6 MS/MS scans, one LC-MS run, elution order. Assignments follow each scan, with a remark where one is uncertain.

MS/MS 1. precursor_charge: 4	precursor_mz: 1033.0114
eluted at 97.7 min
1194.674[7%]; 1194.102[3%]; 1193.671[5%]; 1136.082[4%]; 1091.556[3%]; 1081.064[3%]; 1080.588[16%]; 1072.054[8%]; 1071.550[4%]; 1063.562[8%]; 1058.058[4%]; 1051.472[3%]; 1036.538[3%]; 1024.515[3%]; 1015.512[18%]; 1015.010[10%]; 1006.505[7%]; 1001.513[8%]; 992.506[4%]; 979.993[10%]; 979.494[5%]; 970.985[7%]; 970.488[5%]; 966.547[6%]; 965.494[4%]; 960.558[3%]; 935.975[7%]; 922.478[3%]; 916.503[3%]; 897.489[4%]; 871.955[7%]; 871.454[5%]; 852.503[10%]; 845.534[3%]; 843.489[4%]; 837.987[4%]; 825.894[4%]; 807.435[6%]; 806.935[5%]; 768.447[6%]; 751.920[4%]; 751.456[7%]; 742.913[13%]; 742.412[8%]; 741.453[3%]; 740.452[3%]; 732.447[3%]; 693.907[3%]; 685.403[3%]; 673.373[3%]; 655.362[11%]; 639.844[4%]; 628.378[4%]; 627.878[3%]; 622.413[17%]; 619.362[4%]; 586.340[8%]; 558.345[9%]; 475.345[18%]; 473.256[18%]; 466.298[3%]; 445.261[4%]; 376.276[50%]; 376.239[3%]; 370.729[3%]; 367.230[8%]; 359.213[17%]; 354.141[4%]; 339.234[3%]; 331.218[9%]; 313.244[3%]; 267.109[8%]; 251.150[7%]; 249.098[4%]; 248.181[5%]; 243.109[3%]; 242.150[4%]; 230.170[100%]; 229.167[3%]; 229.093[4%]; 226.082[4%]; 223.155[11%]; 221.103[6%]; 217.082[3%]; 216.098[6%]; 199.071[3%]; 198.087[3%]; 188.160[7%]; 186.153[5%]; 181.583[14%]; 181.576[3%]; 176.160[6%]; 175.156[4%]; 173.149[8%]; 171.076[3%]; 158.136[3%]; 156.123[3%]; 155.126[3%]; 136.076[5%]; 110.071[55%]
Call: [TMT6plex]-ENIS[Phospho]IEK[TMT6plex]NDEEESAIQNTSEHINNTEFVK[TMT6plex] (almost certain, 99%)
Modifications: a TMT 6/10/11-plex tag on the N-terminus, phosphorylation on S4, a TMT 6/10/11-plex tag on K7 and a TMT 6/10/11-plex tag on K29
Calculated mass: 4128.0145 Da
Bond coverage: 12 of 28
Protein match: Proteasome activator complex subunit 4, putative (PF3D7_0812100, Q8IAV6)
Matched peaks: y1 376.28, y2 475.35, y3 622.41, y4 751.46, y5 852.50, y6 966.55, y7 1080.59, y8 1193.67, y17(2+) 1081.06, b1 359.21, b2 473.26, b3 586.34, y4-H2O(2+) 367.23, y7-NH3 1063.56, y17-H2O(2+) 1072.05, b4-H3PO4 655.36, b5-H3PO4 768.45, b6-H3PO4 897.49, b7-H3PO4(2+) 627.88, b9-H3PO4(2+) 742.41, b10-H3PO4(2+) 806.94, b11-H3PO4(2+) 871.45, b12-H3PO4(2+) 935.98, b13-H3PO4(2+) 979.49, b14-H3PO4(2+) 1015.01, b15-H3PO4(2+) 1071.55, a1 331.22, a2 445.26, a3 558.35, int(NT-H2O) 198.09, int(ES-H2O) 199.07, int(NT) 216.10, int(ES) 217.08, int(HI-CO) 223.16, int(NN) 229.09, int(IQ) 242.15, int(QN) 243.11, int(EH-H2O) 249.10, int(HI) 251.15, int(EH) 267.11, int(SEH) 354.14, imm. H 110.07, intact tag 230.17, b7-H3PO4(2+)+i 628.38, b9-H3PO4(2+)+i 742.91, b10-H3PO4(2+)+i 807.44, b11-H3PO4(2+)+i 871.96, b13-H3PO4(2+)+i 979.99, b14-H3PO4(2+)+i 1015.51, y8+i 1194.67

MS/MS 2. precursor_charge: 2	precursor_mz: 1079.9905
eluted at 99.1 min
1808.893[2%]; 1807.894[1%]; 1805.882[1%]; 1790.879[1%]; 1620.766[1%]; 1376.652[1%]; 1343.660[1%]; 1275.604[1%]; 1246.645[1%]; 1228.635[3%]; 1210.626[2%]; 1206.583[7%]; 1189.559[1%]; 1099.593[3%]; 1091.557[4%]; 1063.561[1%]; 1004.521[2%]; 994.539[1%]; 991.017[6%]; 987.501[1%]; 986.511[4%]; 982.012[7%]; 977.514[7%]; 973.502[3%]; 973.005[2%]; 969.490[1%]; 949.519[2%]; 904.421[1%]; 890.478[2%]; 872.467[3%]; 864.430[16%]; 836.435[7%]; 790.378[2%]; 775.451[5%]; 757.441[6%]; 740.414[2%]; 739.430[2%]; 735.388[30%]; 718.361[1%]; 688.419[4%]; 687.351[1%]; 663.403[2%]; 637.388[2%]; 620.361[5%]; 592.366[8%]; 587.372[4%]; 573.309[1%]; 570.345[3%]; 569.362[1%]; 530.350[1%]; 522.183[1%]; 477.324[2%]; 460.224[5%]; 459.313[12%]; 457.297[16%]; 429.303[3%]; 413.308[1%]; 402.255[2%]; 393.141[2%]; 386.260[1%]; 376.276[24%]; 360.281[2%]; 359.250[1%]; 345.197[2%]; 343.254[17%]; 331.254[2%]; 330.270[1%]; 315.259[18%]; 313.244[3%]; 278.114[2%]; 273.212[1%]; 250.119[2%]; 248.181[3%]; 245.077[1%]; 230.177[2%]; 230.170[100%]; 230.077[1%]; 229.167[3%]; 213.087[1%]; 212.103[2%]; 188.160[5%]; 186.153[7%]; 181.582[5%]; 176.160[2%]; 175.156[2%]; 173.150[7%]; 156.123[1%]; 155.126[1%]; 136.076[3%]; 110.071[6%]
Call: [TMT6plex]-INYDELNDS[Phospho]TQT[Phospho]K[TMT6plex] (highly likely, 90%); alternatively [TMT6plex]-INYDELNDS[Phospho]T[Phospho]QTK[TMT6plex] (less likely, 10%)
Localization is not certain.
Modifications: a TMT 6/10/11-plex tag on the N-terminus, phosphorylation on S9, phosphorylation on T12 and a TMT 6/10/11-plex tag on K13
Calculated mass: 2157.9638 Da
Bond coverage: 9 of 12
Protein match: Sox C-terminal domain-containing protein (PF3D7_1138000, Q8IHY4)
Matched peaks, taking the likeliest candidate: y1 376.28, b1 343.25, b2 457.30, b3 620.36, b4 735.39, b5 864.43, b6 977.51, b7 1091.56, b8 1206.58, y1-NH3 359.25, y2-H3PO4 459.31, y3-H3PO4 587.37, y4-H3PO4 688.42, b4-NH3 718.36, b8-NH3 1189.56, b9-H3PO4 1275.60, b10-H3PO4 1376.65, a1 315.26, a2 429.30, a3 592.37, a5 836.44, a6 949.52, a7 1063.56, int(ND) 230.08, int(DE) 245.08, int(NY-CO) 250.12, int(NY) 278.11, int(NYD) 393.14, int(NYDE) 522.18, imm. Y 136.08, intact tag 230.17

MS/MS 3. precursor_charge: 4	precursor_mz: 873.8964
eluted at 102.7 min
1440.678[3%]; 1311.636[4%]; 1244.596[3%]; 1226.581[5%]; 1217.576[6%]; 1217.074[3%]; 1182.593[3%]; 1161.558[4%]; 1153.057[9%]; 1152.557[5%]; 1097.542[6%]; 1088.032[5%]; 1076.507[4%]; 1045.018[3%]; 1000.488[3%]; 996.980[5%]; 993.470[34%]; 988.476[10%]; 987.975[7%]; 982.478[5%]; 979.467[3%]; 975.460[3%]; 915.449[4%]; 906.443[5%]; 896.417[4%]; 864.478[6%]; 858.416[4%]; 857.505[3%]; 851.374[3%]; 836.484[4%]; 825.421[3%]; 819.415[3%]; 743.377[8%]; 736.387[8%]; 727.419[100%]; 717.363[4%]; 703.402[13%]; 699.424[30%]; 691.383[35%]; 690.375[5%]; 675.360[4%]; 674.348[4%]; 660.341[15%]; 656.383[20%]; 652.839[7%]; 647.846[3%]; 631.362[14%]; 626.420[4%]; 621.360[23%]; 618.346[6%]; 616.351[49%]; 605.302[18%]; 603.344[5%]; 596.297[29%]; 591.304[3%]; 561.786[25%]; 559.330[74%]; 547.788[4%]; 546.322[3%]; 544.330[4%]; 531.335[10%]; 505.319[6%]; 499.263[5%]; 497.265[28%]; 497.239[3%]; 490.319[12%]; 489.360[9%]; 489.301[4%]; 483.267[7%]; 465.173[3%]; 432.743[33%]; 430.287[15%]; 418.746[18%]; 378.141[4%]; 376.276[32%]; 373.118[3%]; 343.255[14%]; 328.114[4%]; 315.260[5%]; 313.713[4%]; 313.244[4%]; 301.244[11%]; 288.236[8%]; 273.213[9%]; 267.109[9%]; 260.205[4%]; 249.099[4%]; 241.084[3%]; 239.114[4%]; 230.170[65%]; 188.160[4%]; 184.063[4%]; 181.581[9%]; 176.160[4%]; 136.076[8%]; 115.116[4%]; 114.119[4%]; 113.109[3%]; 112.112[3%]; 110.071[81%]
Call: [TMT6plex]-LSEPAHEES[Phospho]IYFTYRSVT[Phospho]PC[Carbamidomethyl]DMNK[TMT6plex] (more likely than not, 80%); alternatively [TMT6plex]-LSEPAHEES[Phospho]IYFTYRS[Phospho]VTPC[Carbamidomethyl]DMNK[TMT6plex] (less likely, 10%)
Localization is not certain.
Protein match: Glideosome-associated protein 45 (GAP45, Q8I5I8)
Matched peaks, taking the likeliest candidate: y1 376.28, y2 490.32, y3 621.36, y4 736.39, y5 896.42, y6 993.47, y6(2+) 497.24, b1 343.26, b2 430.29, b3 559.33, b4 656.38, b5 727.42, b6 864.48, b6(2+) 432.74, b7(2+) 497.27, b8(2+) 561.79, y6-H2O 975.46, y7-H3PO4 1076.51, y13-H3PO4(2+) 915.45, y14-H3PO4(2+) 996.98, b9-H3PO4(2+) 596.30, b10-H3PO4(2+) 652.84, a1 315.26, a3 531.34, a5 699.42, a6 836.48, int(HE-CO) 239.11, int(HE-H2O) 249.10, int(HE) 267.11, int(PC[Carbamidomethyl]D) 373.12, int(VT[Phospho]P) 378.14, int(SVT[Phospho]P) 465.17, imm. H 110.07, imm. Y 136.08, intact tag 230.17

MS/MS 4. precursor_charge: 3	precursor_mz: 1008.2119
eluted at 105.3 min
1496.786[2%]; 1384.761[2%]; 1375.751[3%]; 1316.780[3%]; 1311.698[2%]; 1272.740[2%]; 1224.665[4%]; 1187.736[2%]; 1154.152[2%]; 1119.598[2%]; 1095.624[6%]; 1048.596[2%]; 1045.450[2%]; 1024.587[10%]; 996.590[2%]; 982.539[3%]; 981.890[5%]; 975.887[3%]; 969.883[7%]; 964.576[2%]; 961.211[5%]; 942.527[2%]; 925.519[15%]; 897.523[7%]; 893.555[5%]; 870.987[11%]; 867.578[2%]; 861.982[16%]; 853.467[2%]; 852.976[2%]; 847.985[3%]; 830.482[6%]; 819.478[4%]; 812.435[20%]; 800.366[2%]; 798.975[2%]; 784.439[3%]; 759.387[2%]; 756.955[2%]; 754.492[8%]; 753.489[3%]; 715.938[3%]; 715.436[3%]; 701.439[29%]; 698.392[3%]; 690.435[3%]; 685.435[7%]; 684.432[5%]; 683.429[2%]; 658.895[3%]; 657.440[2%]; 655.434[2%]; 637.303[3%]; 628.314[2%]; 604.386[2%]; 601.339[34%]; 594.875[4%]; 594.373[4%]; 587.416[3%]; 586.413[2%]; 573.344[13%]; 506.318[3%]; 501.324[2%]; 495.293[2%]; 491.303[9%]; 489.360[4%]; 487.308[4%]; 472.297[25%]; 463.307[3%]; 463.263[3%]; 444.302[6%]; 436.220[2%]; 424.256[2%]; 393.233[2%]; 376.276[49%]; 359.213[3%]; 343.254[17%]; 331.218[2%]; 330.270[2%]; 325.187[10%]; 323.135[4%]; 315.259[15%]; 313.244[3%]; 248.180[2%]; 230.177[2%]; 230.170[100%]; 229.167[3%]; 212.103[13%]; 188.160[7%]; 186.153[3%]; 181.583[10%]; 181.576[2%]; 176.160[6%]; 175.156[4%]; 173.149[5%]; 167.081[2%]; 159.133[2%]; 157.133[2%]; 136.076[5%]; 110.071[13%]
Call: [TMT6plex]-IEEPNLVAESTT[Phospho]IEK[TMT6plex]EPIDK[TMT6plex] (highly likely, 85%); alternatively [TMT6plex]-IEEPNLVAEST[Phospho]TIEK[TMT6plex]EPIDK[TMT6plex] (less likely, 15%)
Localization is not certain.
Modifications: a TMT 6/10/11-plex tag on the N-terminus, phosphorylation on T12, a TMT 6/10/11-plex tag on K15 and a TMT 6/10/11-plex tag on K20
Calculated mass: 3021.6132 Da
Bond coverage: 18 of 19
Protein match: Uncharacterized protein (PF3D7_1026600, Q8IJD6)
Matched peaks, taking the likeliest candidate: y1 376.28, y2 491.30, y3 604.39, y4 701.44, y5 830.48, y6 1187.74, y6(2+) 594.37, y7 1316.78, y7(2+) 658.90, y8(2+) 715.44, b1 343.25, b2 472.30, b3 601.34, b4 698.39, b5 812.44, b6 925.52, b7 1024.59, b8 1095.62, b9 1224.67, b10 1311.70, y4-H2O 683.43, y9-H3PO4(2+) 756.96, a1 315.26, a2 444.30, a3 573.34, a5 784.44, a6 897.52, a7 996.59, int(PN) 212.10, int(PNL) 325.19, int(PNLV) 424.26, int(EK[TMT6plex]) 487.31, int(PNLVA) 495.29, intact tag 230.17, y6(2+)+i 594.88, y8(2+)+i 715.94

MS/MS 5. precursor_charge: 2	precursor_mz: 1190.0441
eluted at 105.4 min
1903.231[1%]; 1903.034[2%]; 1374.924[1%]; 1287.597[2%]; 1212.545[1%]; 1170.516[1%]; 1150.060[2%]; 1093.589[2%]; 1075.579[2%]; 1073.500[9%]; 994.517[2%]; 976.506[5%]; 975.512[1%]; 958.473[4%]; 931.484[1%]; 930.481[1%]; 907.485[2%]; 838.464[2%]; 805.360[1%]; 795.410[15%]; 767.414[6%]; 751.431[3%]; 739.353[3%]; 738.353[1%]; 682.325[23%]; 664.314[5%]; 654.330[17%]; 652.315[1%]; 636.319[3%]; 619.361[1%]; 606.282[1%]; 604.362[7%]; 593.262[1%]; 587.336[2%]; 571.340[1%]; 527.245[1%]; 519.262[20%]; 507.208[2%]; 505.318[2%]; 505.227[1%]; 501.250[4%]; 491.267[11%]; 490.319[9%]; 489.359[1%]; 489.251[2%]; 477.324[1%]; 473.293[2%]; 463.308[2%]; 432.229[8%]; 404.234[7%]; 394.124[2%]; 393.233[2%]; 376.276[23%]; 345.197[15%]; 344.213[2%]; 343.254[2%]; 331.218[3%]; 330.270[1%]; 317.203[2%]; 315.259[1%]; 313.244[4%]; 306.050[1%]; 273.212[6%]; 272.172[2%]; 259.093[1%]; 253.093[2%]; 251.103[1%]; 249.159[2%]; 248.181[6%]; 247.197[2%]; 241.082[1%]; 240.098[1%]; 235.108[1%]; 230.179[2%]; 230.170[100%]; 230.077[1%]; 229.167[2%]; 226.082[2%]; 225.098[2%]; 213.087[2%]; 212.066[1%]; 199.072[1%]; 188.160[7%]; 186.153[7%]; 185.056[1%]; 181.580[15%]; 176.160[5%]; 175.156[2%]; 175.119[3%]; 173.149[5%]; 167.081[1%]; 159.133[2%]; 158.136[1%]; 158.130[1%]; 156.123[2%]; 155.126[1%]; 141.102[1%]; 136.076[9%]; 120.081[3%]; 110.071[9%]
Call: [TMT6plex]-DSSYLYDDVSS[Phospho]SFNNK[TMT6plex] (more likely than not, 65%); alternatively [TMT6plex]-DSSYLYDDVS[Phospho]SSFNNK[TMT6plex] (less likely, 30%)
Localization is not certain.
Protein match: Uncharacterized protein (PF3D7_0307700, O97255)
Matched peaks, taking the likeliest candidate: y1 376.28, y2 490.32, y3 604.36, y4 751.43, y5 838.46, b1 345.20, b2 432.23, b3 519.26, b4 682.33, b5 795.41, b6 958.47, b7 1073.50, b9 1287.60, y2-NH3 473.29, y3-NH3 587.34, y6-H3PO4 907.49, y7-H3PO4 994.52, y8-H3PO4 1093.59, b3-H2O 501.25, b4-H2O 664.31, b8-H2O 1170.52, a1 317.20, a2 404.23, a3 491.27, a4 654.33, a5 767.41, a6 930.48, int(YDD) 394.12, int(LYDD) 507.21, imm. F 120.08, imm. Y 136.08, intact tag 230.17, a6+i 931.48

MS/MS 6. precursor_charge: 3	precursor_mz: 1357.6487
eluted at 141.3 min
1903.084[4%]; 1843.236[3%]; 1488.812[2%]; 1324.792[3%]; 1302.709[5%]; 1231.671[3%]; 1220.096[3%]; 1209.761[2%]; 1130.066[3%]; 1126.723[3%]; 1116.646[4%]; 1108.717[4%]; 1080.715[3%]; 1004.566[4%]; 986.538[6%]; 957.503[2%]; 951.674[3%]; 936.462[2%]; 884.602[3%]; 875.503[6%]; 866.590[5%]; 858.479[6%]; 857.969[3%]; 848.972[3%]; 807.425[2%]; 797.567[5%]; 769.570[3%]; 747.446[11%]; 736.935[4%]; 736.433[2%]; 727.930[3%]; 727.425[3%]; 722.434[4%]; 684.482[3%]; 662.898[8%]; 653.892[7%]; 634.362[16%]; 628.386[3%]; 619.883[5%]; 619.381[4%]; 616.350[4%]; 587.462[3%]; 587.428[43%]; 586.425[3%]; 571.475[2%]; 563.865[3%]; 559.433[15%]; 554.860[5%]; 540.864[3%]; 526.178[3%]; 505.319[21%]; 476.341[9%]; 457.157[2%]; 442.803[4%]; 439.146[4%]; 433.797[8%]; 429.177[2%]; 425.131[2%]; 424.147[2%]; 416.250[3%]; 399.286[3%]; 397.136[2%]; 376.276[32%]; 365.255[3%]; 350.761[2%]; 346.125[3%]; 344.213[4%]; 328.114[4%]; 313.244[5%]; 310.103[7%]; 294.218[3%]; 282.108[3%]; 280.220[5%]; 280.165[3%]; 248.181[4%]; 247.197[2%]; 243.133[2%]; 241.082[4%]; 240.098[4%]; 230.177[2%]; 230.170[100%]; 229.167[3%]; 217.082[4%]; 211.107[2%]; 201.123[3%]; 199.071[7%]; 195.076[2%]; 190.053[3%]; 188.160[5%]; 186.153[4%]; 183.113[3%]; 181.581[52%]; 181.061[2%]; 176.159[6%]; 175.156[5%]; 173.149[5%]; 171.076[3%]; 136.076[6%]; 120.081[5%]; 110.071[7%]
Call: [TMT6plex]-K[TMT6plex]PLSIEES[Phospho]FENSEES[Phospho]EESVADIQQLEEK[TMT6plex] (about even, 50%); alternatively [TMT6plex]-K[TMT6plex]PLSIEES[Phospho]FENS[Phospho]EESEESVADIQQLEEK[TMT6plex] (less likely, 35%); alternatively [TMT6plex]-K[TMT6plex]PLS[Phospho]IEESFENSEES[Phospho]EESVADIQQLEEK[TMT6plex] (less likely, 5%)
Localization is not certain.
Protein match: Calmodulin (PF3D7_1246400, Q8I4W8)
Matched peaks, taking the likeliest candidate: y1 376.28, y2 505.32, y3 634.36, y4 747.45, y5 875.50, y7 1116.65, y8 1231.67, y9 1302.71, y11 1488.81, b1 587.43, b1(2+) 294.22, b2 684.48, b3 797.57, b3(2+) 399.29, b4 884.60, b4(2+) 442.80, b6 1126.72, b6(2+) 563.87, b7(2+) 628.39, y3-H2O 616.35, y5-NH3 858.48, y6-NH3 986.54, b4-H2O 866.59, b4-H2O(2+) 433.80, b6-H2O 1108.72, b6-H2O(2+) 554.86, b7-H2O(2+) 619.38, b8-H3PO4 1324.79, b8-H3PO4(2+) 662.90, b9-H3PO4(2+) 736.43, b11-H3PO4(2+) 857.97, a1 559.43, a3 769.57, int(LS-H2O) 183.11, int(SE-H2O) 199.07, int(LS) 201.12, int(SE) 217.08, int(IE) 243.13, int(SEE-H2O) 328.11, int(SEE) 346.13, imm. F 120.08, intact tag 230.17, b7-H2O(2+)+i 619.88, b9-H3PO4(2+)+i 736.94

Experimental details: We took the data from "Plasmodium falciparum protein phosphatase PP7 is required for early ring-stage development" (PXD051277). Sample organism: Plasmodium falciparum 3D7. Saponin-lysed schizont pellets, urea lysis, LysC/trypsin digestion, TMT10plex labelling and pooling, SMOAC (TiO2 then Fe-NTA) phosphopeptide enrichment, basic reversed-phase fractionation; Orbitrap Eclipse with HCD MS2 or SPS-MS3 acquisition. Recorded for this sample: strain: 3D7 DiCre PP7-HA:loxP; material: schizonts (saponin-lysed parasite pellet); medium: RPMI 1640 with Albumax II in human erythrocytes; extract: SMOAC phosphopeptide enrichment, basic reversed-phase fractionation; tmt channels: vehicle (DMSO) vs rapamycin-induced PP7 disruption, 5 each; fraction: fraction 4. Digested with trypsin. Spectra were acquired by HCD fragmentation; the instrument was Orbitrap Eclipse.